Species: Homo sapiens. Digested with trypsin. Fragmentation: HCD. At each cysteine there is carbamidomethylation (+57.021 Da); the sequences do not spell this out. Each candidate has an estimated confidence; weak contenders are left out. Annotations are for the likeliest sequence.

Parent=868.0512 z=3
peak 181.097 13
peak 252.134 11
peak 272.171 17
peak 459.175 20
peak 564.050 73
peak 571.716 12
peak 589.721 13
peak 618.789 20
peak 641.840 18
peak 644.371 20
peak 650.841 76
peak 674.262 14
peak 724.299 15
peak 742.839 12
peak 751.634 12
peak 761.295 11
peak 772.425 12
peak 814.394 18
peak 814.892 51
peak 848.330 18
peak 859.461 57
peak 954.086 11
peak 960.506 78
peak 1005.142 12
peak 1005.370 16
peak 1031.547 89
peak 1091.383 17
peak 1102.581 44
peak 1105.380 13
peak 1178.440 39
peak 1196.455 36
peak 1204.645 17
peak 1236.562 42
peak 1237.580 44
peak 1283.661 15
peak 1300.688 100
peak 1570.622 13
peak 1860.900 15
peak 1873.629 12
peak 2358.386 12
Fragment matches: {"644.371": "y5", "772.425": "y6 +Q", "859.461": "y7 +S", "960.506": "y8 +T", "1031.547": "y9 +A", "1102.581": "y10 +A", "1300.688": "y12 +PT", "650.841": "y12^2", "1283.661": "y12-17", "641.840": "y12-18^2"}
Ranking: {"[Acetyl]-M[Oxidation]AEESSSSSSSSSPTAATSQQQQLK": "90%"}
Monoisotopic mass: 2601.1348 Da; Precursor error: -1.2 ppm; Intensity explained: 45%; Bond coverage: 7 of 24; Taxon: Homo sapiens; Measured neutral mass: 2601.132 Da; Residues whose order the peaks leave open: M1-S13, P14-T15, Q21-K25